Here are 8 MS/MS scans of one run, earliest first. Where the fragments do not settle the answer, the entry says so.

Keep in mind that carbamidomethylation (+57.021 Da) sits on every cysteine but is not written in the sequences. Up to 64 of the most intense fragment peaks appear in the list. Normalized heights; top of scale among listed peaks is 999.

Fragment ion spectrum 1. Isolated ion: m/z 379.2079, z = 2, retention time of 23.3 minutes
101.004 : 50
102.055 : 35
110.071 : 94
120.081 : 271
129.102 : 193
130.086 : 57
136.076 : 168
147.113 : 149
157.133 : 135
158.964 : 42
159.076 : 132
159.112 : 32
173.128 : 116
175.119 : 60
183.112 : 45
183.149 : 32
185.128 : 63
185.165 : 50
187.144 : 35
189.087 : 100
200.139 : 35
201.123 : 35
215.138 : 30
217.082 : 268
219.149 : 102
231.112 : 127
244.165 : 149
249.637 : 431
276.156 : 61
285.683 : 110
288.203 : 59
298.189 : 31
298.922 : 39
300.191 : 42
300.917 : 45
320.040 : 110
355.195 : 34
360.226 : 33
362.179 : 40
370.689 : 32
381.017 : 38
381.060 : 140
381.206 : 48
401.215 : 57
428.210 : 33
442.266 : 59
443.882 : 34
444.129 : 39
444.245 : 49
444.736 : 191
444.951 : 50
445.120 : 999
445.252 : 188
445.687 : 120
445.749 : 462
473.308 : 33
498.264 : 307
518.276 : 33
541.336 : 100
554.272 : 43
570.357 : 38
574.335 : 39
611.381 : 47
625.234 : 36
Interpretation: SEVPTPK
P(correct): 0.30
Competing matches: ESSPLPK [0.25]; none of these [0.45]
More than one peptide fits the precursor and some of the fragments.
Fragment ions for the first candidate: 217.082 is b2, 129.102 is y1-H2O, 147.113 is y1, 244.165 is y2, 189.087 is a2, 541.336 is y5, 442.266 is y4, 130.086 is y1-NH3, 102.055 is Imm-E

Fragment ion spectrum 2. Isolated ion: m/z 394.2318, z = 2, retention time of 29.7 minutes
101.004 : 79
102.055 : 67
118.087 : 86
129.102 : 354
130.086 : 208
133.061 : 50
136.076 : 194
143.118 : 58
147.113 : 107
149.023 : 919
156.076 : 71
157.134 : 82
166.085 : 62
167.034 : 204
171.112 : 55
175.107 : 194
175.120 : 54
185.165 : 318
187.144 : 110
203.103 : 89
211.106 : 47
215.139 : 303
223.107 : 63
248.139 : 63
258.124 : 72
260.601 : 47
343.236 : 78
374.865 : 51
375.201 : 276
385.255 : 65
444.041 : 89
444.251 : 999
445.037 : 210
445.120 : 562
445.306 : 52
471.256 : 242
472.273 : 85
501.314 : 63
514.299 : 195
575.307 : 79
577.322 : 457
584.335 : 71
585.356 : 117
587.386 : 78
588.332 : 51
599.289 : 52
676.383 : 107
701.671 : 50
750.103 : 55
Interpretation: TTIEKPV
P(correct): 0.80
Competing matches: none of these [0.20]
Fragment ions: 215.139 is y2, 175.107 is a2, 585.356 is y5, 203.103 is b2, 118.087 is y1, 472.273 is y4, 343.236 is y3, 102.055 is Imm-E

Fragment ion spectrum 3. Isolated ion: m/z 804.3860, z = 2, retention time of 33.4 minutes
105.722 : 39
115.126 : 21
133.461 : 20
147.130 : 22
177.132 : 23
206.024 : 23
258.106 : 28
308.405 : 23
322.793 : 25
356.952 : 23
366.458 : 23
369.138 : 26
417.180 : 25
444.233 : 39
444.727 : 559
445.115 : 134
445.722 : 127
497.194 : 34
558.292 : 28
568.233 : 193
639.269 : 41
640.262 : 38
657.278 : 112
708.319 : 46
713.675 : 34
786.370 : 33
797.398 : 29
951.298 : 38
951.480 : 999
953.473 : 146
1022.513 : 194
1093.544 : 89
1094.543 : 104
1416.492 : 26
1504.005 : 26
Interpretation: EQEQAAPGPAAGGEAPK
P(correct): 0.90
Competing matches: none in contention
Peptide ends: one end was not made by the enzyme
Fragment ions: 951.480 is y11, 1022.513 is y12, 568.233 is b5-H2O, 657.278 is b6, 1094.543 is y13 isotope, 1093.544 is y13, 639.269 is b6-H2O, 497.194 is b4-H2O, 797.398 is y9, 258.106 is b2, 369.138 is b3-H2O

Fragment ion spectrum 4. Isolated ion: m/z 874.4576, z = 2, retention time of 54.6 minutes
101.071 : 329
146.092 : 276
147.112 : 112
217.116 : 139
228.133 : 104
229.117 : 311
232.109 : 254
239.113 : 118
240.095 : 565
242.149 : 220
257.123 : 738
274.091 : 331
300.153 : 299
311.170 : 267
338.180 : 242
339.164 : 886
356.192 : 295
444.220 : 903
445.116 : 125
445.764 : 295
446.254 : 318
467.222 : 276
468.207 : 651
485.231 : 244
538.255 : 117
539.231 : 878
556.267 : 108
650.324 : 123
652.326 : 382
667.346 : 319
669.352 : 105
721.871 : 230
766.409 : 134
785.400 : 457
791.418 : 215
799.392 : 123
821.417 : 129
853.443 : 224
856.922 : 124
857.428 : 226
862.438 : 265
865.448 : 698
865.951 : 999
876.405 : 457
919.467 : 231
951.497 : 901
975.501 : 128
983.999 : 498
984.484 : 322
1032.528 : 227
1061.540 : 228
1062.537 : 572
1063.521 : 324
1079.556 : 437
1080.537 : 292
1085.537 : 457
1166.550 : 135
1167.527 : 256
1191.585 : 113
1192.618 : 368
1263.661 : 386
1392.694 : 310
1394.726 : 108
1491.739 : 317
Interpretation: QQVEALQGQVQHLQAA
P(correct): 0.99
Competing matches: none in contention
Peptide ends: one end was not made by the enzyme
Fragment ions: 865.951 is parent-NH3++, 951.497 is y9, 339.164 is b3-NH3, 257.123 is b2, 865.448 is parent-H2O++, 468.207 is b4-NH3, 1062.537 is y10-NH3, 240.095 is b2-NH3, 785.400 is b14-H2O++, 1079.556 is y10, 1263.661 is y12, 652.326 is b6-NH3, 1192.618 is y11, 101.071 is a1, 667.346 is y6, 229.117 is int(VE), 1392.694 is y13, 300.153 is int(VEA), 356.192 is b3, 467.222 is b4-H2O, 485.231 is b4, 338.180 is b3-H2O, 721.871 is b13-NH3++, 242.149 is int(LQ), 766.409 is y7, 821.417 is b15-NH3++, 650.324 is y6-NH3, 239.113 is b2-H2O, 538.255 is b5-H2O, 1191.585 is b11-H2O, 556.267 is b5, 669.352 is b6, 228.133 is int(QV)

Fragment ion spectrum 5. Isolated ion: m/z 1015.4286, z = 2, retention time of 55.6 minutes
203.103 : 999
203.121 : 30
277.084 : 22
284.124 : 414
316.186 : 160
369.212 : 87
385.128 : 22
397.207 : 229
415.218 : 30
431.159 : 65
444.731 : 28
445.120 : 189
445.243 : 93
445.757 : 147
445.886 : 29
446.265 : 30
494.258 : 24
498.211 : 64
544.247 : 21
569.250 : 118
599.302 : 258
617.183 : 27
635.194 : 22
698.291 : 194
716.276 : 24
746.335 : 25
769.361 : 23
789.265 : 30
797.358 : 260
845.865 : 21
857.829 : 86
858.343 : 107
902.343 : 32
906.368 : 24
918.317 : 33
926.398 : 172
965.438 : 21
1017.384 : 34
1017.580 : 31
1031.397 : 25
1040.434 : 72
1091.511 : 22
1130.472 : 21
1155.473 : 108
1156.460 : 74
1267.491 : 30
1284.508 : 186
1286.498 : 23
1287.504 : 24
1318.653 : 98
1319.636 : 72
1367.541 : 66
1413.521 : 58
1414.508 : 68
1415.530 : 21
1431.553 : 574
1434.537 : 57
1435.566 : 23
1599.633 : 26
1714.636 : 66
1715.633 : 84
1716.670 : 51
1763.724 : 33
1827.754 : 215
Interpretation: SHCIAEVENDEM[+15.9949]PADLPS
P(correct): 0.99
Competing matches: none in contention
Peptide ends: one end was not made by the enzyme
Fragment ions: 203.103 is y2, 1431.553 is b12, 284.124 is int(PAD), 797.358 is b7, 599.302 is y6, 397.207 is int(PADL), 1827.754 is b16, 698.291 is b6, 1284.508 is b11, 926.398 is b8, 316.186 is y3, 569.250 is b5, 1155.473 is b10, 857.829 is b15++, 1715.633 is b15 isotope, 1040.434 is b9, 1414.508 is b12-NH3, 1714.636 is b15, 1367.541 is b12-CH4SO, 431.159 is int(M[+15.9949]PAD), 498.211 is b4, 1413.521 is b12-H2O, 1267.491 is b11-NH3, 1599.633 is b14, 746.335 is y7, 716.276 is b12++, 494.258 is int(PADLP), 769.361 is a7, 385.128 is b3, 277.084 is int(EM[+15.9949])

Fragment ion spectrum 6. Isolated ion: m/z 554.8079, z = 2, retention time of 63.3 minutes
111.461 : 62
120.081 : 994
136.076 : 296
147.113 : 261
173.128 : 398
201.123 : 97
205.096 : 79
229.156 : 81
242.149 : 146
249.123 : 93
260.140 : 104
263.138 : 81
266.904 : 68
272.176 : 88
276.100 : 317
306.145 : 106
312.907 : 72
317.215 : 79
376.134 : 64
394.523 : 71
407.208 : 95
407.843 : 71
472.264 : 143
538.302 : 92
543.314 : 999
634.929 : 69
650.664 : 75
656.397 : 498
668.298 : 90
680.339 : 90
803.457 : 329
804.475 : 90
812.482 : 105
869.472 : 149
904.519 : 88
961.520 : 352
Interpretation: FGTFLPEVAK
P(correct): 0.99
Competing matches: none in contention
Peptide ends: one end was not made by the enzyme
Fragment ions: 543.314 is y5, 120.081 is Imm-F, 656.397 is y6, 961.520 is y9, 803.457 is y7, 147.113 is y1, 472.264 is y9-H2O++, 306.145 is b3, 201.123 is y2-NH3, 249.123 is int(TF), 904.519 is y8, 317.215 is y3, 205.096 is b2

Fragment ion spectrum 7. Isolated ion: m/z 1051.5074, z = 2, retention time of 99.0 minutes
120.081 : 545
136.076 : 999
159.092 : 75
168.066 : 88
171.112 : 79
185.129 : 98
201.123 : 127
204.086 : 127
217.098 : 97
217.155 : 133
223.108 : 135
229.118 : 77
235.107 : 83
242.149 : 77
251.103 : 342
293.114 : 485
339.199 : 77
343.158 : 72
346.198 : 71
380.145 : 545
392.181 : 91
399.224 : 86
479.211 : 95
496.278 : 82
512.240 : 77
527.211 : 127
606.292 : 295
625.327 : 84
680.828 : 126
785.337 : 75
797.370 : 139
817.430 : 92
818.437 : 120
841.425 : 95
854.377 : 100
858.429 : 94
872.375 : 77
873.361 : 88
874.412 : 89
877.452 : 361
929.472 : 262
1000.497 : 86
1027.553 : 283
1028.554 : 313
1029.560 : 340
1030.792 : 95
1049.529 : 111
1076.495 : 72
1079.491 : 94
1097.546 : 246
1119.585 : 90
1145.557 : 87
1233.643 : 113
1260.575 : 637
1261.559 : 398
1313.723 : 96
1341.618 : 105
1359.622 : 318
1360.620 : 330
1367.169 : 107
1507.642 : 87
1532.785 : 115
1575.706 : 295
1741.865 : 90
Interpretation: IAVDGPFGTASEDVFSYEVV
P(correct): 0.90
Competing matches: none in contention
Peptide ends: one end was not made by the enzyme
Fragment ions: 136.076 is Imm-Y, 1260.575 is b13, 120.081 is Imm-F, 380.145 is int(SYE), 1360.620 is b14 isotope, 1359.622 is b14, 929.472 is b10, 217.155 is y2, 527.211 is int(FSYE), 1341.618 is b14-H2O, 185.129 is b2, 479.211 is int(SYEV), 858.429 is b9, 392.181 is int(YEV), 1145.557 is b12, 399.224 is b4, 343.158 is int(AVDG), 346.198 is y3

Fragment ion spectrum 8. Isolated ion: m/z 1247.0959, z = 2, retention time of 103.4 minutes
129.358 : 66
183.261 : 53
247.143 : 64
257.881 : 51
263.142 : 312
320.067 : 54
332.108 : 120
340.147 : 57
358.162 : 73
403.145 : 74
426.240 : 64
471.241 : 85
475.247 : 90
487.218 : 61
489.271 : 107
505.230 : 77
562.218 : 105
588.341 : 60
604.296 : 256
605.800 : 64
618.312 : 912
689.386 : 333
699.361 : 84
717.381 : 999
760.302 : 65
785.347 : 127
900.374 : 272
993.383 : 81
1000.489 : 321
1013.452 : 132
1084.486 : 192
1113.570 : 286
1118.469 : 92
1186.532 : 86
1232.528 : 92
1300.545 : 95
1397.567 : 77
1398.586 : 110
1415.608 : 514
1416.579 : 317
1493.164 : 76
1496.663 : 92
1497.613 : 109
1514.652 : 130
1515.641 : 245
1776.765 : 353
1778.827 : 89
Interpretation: FVIEEVPGELMQEDLATDDVML
P(correct): 0.90
Competing matches: none in contention
Peptide ends: one end was not made by the enzyme
Fragment ions: 717.381 is b6, 618.312 is b5, 689.386 is a6, 1000.489 is b9, 263.142 is y2, 1113.570 is b10, 332.108 is int(TDD), 489.271 is b4, 1232.528 is y11-NH3, 471.241 is int(VIEE), 699.361 is b6-H2O, 403.145 is int(ATDD), 358.162 is int(EEV), 247.143 is b2, 340.147 is int(EEV-H2O)

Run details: The biological source of the sample is Homo sapiens. Global proteomics of tracheal aspirate and plasma from intubated extremely premature infants with lung injury, to find the composition and origin of lung fluid proteins and candidate biomarkers of later respiratory outcome. This deposit contains tracheal aspirate and plasma runs from different infants. Tracheal aspirate supernatants and plasma reduced with DTT, alkylated with iodoacetamide, trypsin digested; label-free nanoUPLC (NanoAcquity) MS/MS on Q Exactive Plus; Protein Prospector quantitation. Sample details: material: tracheal aspirate; clinical group: intubated premature infant with lung injury. Proteolysis was carried out with trypsin. Tandem mass spectra were obtained by HCD.